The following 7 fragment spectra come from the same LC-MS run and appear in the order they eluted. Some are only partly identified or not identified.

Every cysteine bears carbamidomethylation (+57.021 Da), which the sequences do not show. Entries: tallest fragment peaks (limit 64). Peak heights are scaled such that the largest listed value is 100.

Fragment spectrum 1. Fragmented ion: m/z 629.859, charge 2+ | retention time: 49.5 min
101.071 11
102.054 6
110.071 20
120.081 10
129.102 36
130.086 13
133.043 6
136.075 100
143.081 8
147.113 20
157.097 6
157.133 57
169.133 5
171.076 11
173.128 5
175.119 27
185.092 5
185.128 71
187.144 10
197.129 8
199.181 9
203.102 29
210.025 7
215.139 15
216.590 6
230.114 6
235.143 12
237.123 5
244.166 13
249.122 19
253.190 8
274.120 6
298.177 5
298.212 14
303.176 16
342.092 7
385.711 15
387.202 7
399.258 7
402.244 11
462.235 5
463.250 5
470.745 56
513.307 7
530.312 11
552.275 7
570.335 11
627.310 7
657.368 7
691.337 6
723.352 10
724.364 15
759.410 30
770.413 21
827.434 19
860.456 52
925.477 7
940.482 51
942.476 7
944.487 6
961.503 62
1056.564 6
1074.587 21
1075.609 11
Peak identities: [(175.119, "y1 +R"), (303.176, "y2 +Q"), (402.244, "y3 +V"), (759.410, "y6 +QTQ"), (860.456, "y7 +T"), (961.503, "y8 +T"), (1074.587, "y9 +L"), (185.128, "b2 +AL"), (298.212, "b3 +L"), (399.258, "b4 +T"), (944.487, "y8-NH3"), (157.133, "a2"), (101.071, "imm(Q)")]
Assignment: ALLTTQTQVQR
Posterior probability: 0.99
Other candidates: none
Modifications: none
Elemental formula: C53H95N17O18
Theoretical neutral mass: 1257.7041 Da
Bond coverage: 7 of 10
Protein match: Cysteine-rich secretory protein 3 (CRISP3, P54108)
Organism: Homo sapiens

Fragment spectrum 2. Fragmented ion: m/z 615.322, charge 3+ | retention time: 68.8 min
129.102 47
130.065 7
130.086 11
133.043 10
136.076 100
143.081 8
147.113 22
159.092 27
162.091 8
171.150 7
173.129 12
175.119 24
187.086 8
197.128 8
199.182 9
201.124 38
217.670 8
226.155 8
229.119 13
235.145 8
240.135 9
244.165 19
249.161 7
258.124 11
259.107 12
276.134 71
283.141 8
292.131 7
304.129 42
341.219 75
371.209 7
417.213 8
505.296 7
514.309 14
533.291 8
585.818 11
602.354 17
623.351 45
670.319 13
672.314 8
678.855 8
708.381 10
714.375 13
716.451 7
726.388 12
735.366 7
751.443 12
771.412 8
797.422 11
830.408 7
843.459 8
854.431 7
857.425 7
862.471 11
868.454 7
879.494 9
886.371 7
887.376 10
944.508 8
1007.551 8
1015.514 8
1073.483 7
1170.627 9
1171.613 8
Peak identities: [(147.113, "y1 +K"), (244.165, "y2 +P"), (341.219, "y3 +P"), (235.145, "y4++ +Q"), (623.351, "y6 +PG"), (751.443, "y7 +K"), (1170.627, "y10 +YQQ"), (585.818, "y10++"), (678.855, "y11++ +W"), (714.375, "y12++ +A"), (304.129, "b2 +[Delta:H(2)C(2)]-NY"), (417.213, "b3 +L"), (129.102, "y1-H2O"), (130.086, "y1-NH3"), (226.155, "y2-H2O"), (862.471, "y8-NH3"), (276.134, "a2"), (258.124, "int(AW)"), (283.141, "int(PGQ)"), (292.131, "int(YQ)"), (371.209, "int(LAW)"), (136.076, "imm(Y)"), (159.092, "imm(W)")]
Assignment: [Delta:H(2)C(2)]-NYLAWYQQKPGQPPK
Posterior probability: 0.85
Other candidates: something unlisted (0.15)
Modifications: an acetaldehyde adduct on the N-terminus
Theoretical neutral mass: 1842.9417 Da
Bond coverage: 10 of 14
Protein match: Immunoglobulin kappa variable 4-1 (IGKV4-1, P06312)
Organism: Homo sapiens

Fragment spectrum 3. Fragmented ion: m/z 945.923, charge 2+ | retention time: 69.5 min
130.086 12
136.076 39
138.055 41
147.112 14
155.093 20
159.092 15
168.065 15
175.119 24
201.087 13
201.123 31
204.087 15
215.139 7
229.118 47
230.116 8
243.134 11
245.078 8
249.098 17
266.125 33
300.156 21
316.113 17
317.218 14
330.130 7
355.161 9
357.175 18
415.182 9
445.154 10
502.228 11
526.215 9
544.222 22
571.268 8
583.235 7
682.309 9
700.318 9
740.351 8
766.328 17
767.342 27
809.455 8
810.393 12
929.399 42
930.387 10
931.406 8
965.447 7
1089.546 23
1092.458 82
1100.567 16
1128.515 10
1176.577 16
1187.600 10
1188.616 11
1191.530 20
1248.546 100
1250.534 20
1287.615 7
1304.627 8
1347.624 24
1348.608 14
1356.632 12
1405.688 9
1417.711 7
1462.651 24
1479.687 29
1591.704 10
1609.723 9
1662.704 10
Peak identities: [(766.328, "y6"), (929.399, "y7 +Y"), (1092.458, "y8 +Y"), (1191.530, "y9 +V"), (1248.546, "y10 +G"), (1347.624, "y11 +V"), (1462.651, "y12 +D"), (1591.704, "y13 +E"), (1662.704, "y14 +A"), (229.118, "b2 +VE"), (300.156, "b3 +A"), (544.222, "b5 +ED"), (700.318, "b7 +VG"), (243.134, "y2-NH3"), (526.215, "b5-H2O"), (682.309, "b7-H2O"), (201.123, "a2"), (201.087, "int(EA)"), (245.078, "int(ED)"), (330.130, "int(EAE)"), (136.076, "imm(Y)")]
Assignment: VEAEDVGVYYCM[Oxidation]QALQ
Posterior probability: 0.90
Other candidates: none
Modifications: oxidation on M12
Elemental formula: C81H123N19O29S2
Theoretical neutral mass: 1889.8176 Da
Bond coverage: 9 of 15
Protein match: Immunoglobulin kappa variable 2D-28 (IGKV2D-28, P01615)
Organism: Homo sapiens

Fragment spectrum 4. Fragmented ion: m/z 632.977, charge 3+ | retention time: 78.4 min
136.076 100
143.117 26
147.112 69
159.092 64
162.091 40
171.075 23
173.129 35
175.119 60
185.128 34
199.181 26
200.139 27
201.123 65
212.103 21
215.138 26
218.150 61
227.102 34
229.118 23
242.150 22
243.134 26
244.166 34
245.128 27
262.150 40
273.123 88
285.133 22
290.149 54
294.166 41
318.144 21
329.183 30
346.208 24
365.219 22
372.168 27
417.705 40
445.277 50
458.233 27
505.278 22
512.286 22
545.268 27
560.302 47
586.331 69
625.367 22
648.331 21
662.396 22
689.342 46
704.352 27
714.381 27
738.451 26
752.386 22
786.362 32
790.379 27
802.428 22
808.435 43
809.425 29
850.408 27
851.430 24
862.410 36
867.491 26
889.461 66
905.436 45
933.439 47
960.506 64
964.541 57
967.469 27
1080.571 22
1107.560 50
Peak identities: [(147.112, "y1 +K"), (218.150, "y2 +A"), (346.208, "y3 +Q"), (445.277, "y4 +V"), (560.302, "y5 +D"), (689.342, "y6 +E"), (802.428, "y7 +L"), (889.461, "y8 +S"), (960.506, "y9 +A"), (1107.560, "y10 +F"), (790.379, "y14++"), (318.144, "b2 +[Delta:H(2)C(2)]-QY"), (200.139, "y2-H2O"), (201.123, "y2-NH3"), (329.183, "y3-NH3"), (290.149, "a2"), (372.168, "int(SFH)"), (136.076, "imm(Y)")]
Assignment: [Delta:H(2)C(2)]-QYTSFHFASLEDVQAK
Posterior probability: 0.85
Other candidates: something unlisted (0.15)
Modifications: an acetaldehyde adduct on the N-terminus
Theoretical neutral mass: 1895.9054 Da
Bond coverage: 11 of 15
Protein match: Serpin B3 (SERPINB3, P29508)
Organism: Homo sapiens

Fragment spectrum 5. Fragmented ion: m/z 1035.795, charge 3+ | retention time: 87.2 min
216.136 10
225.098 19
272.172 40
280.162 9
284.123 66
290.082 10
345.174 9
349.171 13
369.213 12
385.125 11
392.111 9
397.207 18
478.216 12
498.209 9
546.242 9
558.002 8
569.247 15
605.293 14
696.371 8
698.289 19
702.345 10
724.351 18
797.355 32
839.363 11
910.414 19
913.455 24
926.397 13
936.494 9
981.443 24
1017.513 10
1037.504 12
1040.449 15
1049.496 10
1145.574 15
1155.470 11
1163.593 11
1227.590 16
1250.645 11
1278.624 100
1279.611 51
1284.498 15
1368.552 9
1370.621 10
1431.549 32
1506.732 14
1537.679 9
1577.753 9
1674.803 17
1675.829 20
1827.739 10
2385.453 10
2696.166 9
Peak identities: [(349.171, "y3 +SKD"), (478.216, "y4 +E"), (724.351, "y6 +FV"), (839.363, "y7 +D"), (910.414, "y8 +A"), (981.443, "y9 +A"), (1278.624, "y12 +PSL"), (1506.732, "y14 +DL"), (1577.753, "y15 +A"), (1674.803, "y16 +P"), (225.098, "b2 +SH"), (385.125, "b3 +C"), (498.209, "b4 +I"), (569.247, "b5 +A"), (698.289, "b6 +E"), (797.355, "b7 +V"), (926.397, "b8 +E"), (1040.449, "b9 +N"), (1155.470, "b10 +D"), (1284.498, "b11 +E"), (1431.549, "b12 +M[Oxidation]"), (1827.739, "b16"), (284.123, "int(PAD)"), (345.174, "int(ESK)"), (369.213, "int(PSLA)"), (392.111, "int(DEM[Oxidation])"), (397.207, "int(PADL)")]
Assignment: SHCIAEVENDEM[Oxidation]PADLPSLAADFVESKD
Posterior probability: 0.99
Other candidates: none
Modifications: oxidation on M12
Elemental formula: C130H201N33O51S2
Theoretical neutral mass: 3104.3591 Da
Bond coverage: 20 of 27
Protein match: Albumin (ALB, P02768)
Organism: Homo sapiens

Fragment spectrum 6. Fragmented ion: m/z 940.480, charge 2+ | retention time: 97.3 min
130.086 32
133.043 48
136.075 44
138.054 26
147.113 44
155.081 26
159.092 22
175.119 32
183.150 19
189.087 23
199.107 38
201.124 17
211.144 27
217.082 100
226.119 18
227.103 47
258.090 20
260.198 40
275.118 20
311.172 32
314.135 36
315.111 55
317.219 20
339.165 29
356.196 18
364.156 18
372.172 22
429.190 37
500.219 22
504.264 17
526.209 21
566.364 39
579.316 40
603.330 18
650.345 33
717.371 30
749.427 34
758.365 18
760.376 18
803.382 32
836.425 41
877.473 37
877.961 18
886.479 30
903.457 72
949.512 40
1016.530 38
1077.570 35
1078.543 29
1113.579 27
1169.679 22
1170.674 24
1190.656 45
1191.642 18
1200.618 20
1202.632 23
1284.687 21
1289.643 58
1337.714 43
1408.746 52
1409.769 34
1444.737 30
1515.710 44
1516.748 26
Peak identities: [(147.113, "y1 +K"), (317.219, "y3 +AV"), (579.316, "y5 +FD"), (650.345, "y6 +A"), (836.425, "y7 +W"), (949.512, "y8 +L"), (1077.570, "y9 +Q"), (1190.656, "y10 +I"), (1337.714, "y11 +F"), (1408.746, "y12 +A"), (155.081, "b2 +GP"), (315.111, "b3 +C"), (803.382, "b7"), (130.086, "y1-NH3"), (903.457, "y15-NH3++"), (526.209, "b5-NH3"), (133.043, "imm(C(cam))"), (159.092, "imm(W)")]
Assignment: GPCR[Deamidated]AFIQLWAFDAVK
Posterior probability: 0.99
Other candidates: none
Modifications: citrullination on R4
Elemental formula: C88H130N22O22S
Theoretical neutral mass: 1878.9451 Da
Bond coverage: 12 of 15
Protein match: Protein AMBP (AMBP, P02760)
Organism: Homo sapiens

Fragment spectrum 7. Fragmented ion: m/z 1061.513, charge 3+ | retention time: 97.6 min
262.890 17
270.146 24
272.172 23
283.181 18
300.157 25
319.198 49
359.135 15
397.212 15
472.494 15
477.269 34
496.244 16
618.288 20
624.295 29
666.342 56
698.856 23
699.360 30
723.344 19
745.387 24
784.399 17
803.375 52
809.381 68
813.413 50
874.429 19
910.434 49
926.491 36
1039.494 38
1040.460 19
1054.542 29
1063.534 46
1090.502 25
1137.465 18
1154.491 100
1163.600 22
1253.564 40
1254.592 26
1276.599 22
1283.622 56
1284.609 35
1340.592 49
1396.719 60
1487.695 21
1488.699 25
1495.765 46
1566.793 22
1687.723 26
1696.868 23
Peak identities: [(319.198, "y3 +TAK"), (477.269, "y5 +SA"), (624.295, "y6 +M[Oxidation]"), (809.381, "y8 +GQ"), (910.434, "y9 +T"), (1154.491, "y11 +DE"), (1253.564, "y12 +V"), (1340.592, "y13 +S"), (1487.695, "y14 +F"), (1687.723, "y16 +AE"), (270.146, "b2 +[Delta:H(2)C(2)]-KD"), (496.244, "b4 +PE"), (666.342, "b6 +GL"), (813.413, "b7 +F"), (926.491, "b8 +L"), (1054.542, "b9 +Q"), (1283.622, "b11 +DN"), (1396.719, "b12 +I"), (698.856, "b12++"), (1495.765, "b13 +V"), (1566.793, "b14 +A"), (745.387, "y8-CH4SO"), (1090.502, "y11-CH4SO"), (1137.465, "y11-NH3"), (618.288, "y12-H2O++"), (1276.599, "y13-CH4SO"), (1063.534, "b19-H2O++"), (300.157, "int(EGL)"), (699.360, "b12++ iso1"), (1488.699, "y14 iso1")]
Assignment: [Delta:H(2)C(2)]-KDPEGLFLQDNIVAEFSVDETGQM[Oxidation]SATAK
Posterior probability: 0.65
Other candidates: something unlisted (0.35)

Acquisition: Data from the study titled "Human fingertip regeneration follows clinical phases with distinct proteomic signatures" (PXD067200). Sample organism: Homo sapiens. Wound fluid proteins separated by gel; gel regions excised, reduced, alkylated, in-gel trypsin digested; retention time peptide standards spiked; nano-LC with trap column, 90 min gradient; Q Exactive HF data-dependent acquisition, label-free. Experimental condition: material: wound fluid; clinical group: fingertip amputation wound; treatment: silicone finger cap. The protein sample was treated with trypsin for digestion. Spectrometer: Q Exactive HF.